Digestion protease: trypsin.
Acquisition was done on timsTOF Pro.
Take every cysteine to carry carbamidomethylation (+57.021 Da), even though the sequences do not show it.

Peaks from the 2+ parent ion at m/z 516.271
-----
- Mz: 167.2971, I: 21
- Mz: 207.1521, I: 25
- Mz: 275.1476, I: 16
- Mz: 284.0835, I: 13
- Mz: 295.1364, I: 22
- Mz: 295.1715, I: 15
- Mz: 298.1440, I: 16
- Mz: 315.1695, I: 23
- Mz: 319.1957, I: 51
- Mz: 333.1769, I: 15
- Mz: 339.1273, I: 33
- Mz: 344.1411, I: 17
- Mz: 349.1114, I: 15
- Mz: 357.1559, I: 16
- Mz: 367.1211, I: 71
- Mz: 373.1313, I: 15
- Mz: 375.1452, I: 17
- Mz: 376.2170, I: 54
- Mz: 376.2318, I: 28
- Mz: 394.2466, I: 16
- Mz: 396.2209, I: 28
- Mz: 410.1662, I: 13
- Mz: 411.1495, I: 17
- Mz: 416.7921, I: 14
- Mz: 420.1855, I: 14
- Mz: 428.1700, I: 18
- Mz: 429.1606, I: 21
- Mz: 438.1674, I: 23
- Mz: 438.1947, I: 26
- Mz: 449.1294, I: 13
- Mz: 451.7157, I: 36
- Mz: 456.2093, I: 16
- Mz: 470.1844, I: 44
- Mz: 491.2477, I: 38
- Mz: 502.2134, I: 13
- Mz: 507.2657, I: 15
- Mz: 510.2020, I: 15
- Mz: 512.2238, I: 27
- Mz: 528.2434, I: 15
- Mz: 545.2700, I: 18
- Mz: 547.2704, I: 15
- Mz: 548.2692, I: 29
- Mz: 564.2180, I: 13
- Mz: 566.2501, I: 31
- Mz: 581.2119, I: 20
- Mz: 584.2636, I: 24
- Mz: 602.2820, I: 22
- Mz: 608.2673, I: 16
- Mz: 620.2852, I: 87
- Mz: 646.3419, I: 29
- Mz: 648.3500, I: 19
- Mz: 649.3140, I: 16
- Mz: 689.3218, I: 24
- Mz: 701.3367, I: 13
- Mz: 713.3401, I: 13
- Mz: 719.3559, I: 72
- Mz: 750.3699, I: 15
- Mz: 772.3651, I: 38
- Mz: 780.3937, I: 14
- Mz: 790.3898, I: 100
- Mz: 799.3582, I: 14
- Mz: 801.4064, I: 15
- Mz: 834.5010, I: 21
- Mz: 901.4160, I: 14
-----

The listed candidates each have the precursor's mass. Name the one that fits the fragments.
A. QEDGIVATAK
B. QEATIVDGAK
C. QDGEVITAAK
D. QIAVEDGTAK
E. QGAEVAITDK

D, sequence QIAVEDGTAK.

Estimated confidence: 0.99
Ions assigned: 295.1715 = b3-H2O | 319.1957 = y3 | 344.1411 = int. VED | 376.2170 = y4 | 394.2466 = b4-H2O | 491.2477 = y5 | 507.2657 = parent-H2O(2+) | 620.2852 = y6 | 701.3367 = y7-H2O | 713.3401 = b7 | 719.3559 = y7 | 790.3898 = y8